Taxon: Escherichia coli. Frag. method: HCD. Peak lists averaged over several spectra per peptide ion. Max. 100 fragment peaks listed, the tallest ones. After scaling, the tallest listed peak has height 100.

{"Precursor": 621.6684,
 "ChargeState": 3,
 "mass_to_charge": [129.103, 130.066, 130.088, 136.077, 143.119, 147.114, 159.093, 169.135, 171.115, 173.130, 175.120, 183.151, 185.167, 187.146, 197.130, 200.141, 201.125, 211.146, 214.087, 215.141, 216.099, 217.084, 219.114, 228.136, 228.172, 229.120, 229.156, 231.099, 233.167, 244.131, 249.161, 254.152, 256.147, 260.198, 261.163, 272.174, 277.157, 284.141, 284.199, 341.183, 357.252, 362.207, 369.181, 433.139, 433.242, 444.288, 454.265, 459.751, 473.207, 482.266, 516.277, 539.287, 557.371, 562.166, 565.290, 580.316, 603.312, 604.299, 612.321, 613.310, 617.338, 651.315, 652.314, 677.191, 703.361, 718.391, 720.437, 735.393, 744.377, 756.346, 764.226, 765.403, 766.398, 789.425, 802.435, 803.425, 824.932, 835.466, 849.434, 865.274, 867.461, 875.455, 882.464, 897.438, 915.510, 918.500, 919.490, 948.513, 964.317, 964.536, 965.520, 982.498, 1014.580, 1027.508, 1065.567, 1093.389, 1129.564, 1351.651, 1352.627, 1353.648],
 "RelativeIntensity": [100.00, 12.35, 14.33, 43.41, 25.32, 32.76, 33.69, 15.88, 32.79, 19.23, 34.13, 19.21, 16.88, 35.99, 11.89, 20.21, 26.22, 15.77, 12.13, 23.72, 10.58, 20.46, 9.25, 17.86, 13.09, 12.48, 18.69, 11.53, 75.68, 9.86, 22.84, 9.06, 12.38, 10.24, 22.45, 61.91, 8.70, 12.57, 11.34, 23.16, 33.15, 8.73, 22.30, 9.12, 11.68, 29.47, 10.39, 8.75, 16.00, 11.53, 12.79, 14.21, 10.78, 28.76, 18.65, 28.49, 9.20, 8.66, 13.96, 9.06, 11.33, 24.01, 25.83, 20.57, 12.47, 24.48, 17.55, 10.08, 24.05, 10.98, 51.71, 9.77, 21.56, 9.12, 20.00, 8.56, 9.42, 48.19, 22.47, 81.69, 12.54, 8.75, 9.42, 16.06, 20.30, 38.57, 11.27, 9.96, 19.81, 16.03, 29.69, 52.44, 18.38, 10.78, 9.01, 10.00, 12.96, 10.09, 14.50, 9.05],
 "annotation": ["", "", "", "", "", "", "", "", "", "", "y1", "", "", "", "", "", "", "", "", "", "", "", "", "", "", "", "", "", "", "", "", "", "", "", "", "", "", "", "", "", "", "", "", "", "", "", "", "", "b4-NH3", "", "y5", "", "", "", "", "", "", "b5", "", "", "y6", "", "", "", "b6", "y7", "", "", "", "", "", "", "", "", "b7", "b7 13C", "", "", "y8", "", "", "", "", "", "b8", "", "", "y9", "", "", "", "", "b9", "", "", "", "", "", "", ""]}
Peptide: ADFRNVVLVMTTNAGVR
Posterior probability: 0.90
Next best: none close
PTMs: none; Protein: ATP-dependent Clp protease ATP-binding subunit ClpA (clpA, P0ABH9); Position in protein: 594-610; Taxon: Escherichia coli; Stretches of unproven order: A1-N5, N13-V16